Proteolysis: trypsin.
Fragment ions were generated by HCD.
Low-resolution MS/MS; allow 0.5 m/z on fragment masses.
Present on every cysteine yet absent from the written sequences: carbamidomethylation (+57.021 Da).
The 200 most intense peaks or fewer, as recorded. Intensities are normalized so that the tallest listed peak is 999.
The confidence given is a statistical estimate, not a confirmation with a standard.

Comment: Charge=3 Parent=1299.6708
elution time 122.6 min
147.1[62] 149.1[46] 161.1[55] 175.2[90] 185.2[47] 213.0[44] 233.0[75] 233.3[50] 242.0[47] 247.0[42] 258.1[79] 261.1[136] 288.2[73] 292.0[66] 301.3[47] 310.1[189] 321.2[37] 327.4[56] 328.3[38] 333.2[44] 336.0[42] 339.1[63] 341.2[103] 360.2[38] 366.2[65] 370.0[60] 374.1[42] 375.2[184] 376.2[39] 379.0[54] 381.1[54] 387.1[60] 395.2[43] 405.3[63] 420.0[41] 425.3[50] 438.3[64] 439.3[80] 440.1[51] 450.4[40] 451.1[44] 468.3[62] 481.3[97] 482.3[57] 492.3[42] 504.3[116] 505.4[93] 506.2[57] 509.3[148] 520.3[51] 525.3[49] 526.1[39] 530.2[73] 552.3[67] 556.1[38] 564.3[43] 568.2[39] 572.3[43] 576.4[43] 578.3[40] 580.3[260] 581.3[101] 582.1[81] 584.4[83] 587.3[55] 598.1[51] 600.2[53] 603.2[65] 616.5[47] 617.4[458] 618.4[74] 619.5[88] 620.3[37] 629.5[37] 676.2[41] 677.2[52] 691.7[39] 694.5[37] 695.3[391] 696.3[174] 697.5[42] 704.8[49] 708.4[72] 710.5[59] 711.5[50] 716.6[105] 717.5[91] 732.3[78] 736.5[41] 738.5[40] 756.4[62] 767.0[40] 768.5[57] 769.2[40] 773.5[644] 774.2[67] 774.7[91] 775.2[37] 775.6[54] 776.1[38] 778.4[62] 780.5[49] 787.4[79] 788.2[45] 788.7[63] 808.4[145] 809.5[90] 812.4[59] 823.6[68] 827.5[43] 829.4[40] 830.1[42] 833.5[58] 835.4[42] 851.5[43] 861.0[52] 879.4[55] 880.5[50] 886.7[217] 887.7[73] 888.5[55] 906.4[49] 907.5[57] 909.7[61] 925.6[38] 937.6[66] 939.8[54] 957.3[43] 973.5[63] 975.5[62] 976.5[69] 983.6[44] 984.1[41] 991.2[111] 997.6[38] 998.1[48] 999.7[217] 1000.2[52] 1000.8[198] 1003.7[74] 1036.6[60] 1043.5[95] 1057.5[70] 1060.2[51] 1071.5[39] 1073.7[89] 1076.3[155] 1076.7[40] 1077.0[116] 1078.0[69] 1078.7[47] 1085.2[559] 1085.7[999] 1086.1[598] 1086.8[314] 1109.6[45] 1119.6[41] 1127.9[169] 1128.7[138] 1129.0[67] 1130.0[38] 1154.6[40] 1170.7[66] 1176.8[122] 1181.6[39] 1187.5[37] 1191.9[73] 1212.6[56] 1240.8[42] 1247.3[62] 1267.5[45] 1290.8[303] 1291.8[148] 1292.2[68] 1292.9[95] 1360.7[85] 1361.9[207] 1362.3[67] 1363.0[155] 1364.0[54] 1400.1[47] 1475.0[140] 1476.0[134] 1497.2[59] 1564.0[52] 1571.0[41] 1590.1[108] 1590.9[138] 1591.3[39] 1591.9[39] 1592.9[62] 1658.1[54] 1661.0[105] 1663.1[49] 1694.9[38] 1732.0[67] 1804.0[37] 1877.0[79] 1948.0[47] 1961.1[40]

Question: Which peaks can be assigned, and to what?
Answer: 175.2 (y1); 261.1 (b2); 288.2 (y2); 360.2 (b3); 375.2 (y3); 376.2 (y3 13C); 504.3 (y4); 617.4 (y5); 618.4 (y5 13C); 716.6 (y6); 736.5 (b7); 773.5 (y7); 886.7 (y8); 887.7 (y8 13C); 999.7 (y9); 1036.6 (y19^2+); 1076.3 (y20-18^2+); 1085.2 (y20^2+); 1127.9 (y10); 1290.8 (y11 or b12); 1361.9 (y12); 1475.0 (y13); 1476.0 (y13 13C); 1590.1 (y14); 1661.0 (y15); 1732.0 (y16)

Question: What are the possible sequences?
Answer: FLVSTSTSPLQEFYGAPPDQAADLAYQLLGVLESLR
Confidence: secure, 99%

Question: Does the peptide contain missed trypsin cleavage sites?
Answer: Zero.